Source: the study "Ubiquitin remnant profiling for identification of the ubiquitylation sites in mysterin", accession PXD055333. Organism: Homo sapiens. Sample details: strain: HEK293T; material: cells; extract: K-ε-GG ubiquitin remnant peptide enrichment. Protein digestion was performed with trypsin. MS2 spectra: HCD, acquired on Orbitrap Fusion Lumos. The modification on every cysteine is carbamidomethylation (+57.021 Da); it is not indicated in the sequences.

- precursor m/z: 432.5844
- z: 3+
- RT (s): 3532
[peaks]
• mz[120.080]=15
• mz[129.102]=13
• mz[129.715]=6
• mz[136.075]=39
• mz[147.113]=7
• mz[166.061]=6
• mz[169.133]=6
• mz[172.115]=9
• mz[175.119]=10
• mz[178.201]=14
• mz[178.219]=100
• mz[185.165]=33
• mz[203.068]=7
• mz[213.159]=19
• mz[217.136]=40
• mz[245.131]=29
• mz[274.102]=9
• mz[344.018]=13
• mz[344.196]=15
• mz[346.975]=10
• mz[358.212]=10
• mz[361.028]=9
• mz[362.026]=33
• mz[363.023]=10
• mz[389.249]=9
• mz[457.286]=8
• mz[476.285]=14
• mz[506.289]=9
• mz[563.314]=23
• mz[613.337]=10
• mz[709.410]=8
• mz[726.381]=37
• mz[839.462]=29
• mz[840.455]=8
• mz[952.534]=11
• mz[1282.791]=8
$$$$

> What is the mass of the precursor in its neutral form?
1294.731 Da, calculated as (m/z − 1.00728) × 3.

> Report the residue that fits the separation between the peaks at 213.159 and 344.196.
The gap amounts to 131.037; the matching residue is methionine (M) at residue mass 131.040.

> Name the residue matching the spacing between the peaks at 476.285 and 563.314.
The match is serine (S): gap 87.029, residue mass 87.032.

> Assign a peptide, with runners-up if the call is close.
VLMLLYSSK[+114.0429]K [0.99]

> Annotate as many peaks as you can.
147.11 [y1], 389.25 [y2], 476.29 [y3], 563.31 [y4], 726.38 [y5], 839.46 [y6], 952.53 [y7], 213.16 [b2], 344.20 [b3], 457.29 [b4], 129.10 [y1-H2O], 185.17 [a2], 136.08 [imm. Y]